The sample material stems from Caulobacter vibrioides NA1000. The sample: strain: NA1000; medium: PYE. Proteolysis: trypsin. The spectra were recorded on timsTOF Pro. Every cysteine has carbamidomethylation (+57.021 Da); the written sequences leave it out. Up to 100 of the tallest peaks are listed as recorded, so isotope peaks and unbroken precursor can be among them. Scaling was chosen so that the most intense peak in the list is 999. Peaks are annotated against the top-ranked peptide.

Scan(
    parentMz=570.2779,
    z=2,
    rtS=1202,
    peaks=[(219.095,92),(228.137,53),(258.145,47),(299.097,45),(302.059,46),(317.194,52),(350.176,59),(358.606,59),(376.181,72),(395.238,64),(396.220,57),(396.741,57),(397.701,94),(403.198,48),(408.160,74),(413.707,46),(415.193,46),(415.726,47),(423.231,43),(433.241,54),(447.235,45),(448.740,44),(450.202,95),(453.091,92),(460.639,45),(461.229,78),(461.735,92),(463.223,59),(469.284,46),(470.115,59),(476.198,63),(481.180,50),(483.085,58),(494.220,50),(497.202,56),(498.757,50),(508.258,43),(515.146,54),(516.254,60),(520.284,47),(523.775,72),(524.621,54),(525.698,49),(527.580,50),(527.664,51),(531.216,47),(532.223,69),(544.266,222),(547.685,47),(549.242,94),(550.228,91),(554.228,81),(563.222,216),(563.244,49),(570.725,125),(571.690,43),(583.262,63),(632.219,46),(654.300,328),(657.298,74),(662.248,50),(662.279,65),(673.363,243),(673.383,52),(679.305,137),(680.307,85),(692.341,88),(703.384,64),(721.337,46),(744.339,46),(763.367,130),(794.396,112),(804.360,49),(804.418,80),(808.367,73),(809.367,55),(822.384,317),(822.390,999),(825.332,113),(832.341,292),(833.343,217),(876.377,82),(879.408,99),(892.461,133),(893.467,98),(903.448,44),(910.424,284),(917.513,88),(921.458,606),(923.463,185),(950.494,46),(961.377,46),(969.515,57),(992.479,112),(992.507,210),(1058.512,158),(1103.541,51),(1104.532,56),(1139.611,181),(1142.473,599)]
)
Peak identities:
219.10	y2
423.23	b4
583.26	b5
654.30	b6
376.18	b7++
822.39	b8
921.46	b9
461.23	b9++
992.51	b10
903.45	b9-H2O
395.24	a4
794.40	a8
893.47	a9
Top hit: LTAHCAPAVAE [almost certain, 99%]
Modified residues: only the fixed ones
Formula: C48H78N14O16S
Theoretical neutral mass: 1138.5441 Da
Precursor mass error: -2.5 ppm
Neutral mass: 1138.541 Da
Peptide ends: one end was not made by the enzyme
Residues whose order the peaks leave open: L1-H4